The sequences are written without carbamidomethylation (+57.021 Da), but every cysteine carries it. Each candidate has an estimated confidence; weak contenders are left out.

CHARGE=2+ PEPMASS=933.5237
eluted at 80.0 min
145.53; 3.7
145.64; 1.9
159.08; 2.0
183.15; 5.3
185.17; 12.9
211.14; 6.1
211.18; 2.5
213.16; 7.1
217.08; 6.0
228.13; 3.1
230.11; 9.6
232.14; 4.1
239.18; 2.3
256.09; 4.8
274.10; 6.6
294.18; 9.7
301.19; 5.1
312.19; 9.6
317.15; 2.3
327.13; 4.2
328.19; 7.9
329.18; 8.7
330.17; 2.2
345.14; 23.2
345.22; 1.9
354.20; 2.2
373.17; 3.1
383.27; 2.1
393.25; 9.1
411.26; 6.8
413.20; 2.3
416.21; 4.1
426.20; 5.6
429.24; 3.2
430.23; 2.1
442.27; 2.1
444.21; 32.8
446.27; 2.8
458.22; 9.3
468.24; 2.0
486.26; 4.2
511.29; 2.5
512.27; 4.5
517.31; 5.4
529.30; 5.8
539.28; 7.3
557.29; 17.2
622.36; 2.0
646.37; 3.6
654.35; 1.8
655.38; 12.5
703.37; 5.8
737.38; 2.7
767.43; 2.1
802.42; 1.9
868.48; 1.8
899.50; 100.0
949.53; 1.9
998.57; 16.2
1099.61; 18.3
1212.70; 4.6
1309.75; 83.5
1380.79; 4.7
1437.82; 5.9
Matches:
1. VIDTGAPLTVPVGEATLGR	confident
Chemical formula: C82H140N22O27 | Monoisotopic mass: 1865.0258 Da | Error: +3.8 ppm | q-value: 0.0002 | From protein: ATP synthase subunit beta, chloroplastic (atpB, P06284) | Measured neutral mass: 1865.033 Da
What each peak is: 159.08: internal-TG, 183.15: internal-PL-CO, 185.17: a2, 211.14: internal-PL, 213.16: b2, 217.08: internal-DT, 230.11: internal-TGA, 232.14: y2, 256.09: internal-DTG-H2O, 274.10: internal-DTG, 294.18: internal-PLT-H2O, 312.19: internal-PLT, 328.19: b3, 330.17: internal-IDT, 345.14: internal-DTGA, 345.22: y3, 411.26: internal-PLTV, 429.24: b4, 446.27: y4, 468.24: b5-H2O, 486.26: b5, 517.31: y5, 529.30: a6, 539.28: b6-H2O, 557.29: b6, 646.37: y13-H2O^2, 654.35: b7, 655.38: y13^2, 703.37: y7, 767.43: b8, 868.48: b9, 899.50: y9, 949.53: b10-H2O, 998.57: y10, 1099.61: y11, 1212.70: y12, 1309.75: y13, 1380.79: y14, 1437.82: y15

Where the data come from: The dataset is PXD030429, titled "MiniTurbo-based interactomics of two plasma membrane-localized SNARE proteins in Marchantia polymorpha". The material is from Marchantia polymorpha. Proteins were proteolysed with trypsin. Measured on Q Exactive (HCD).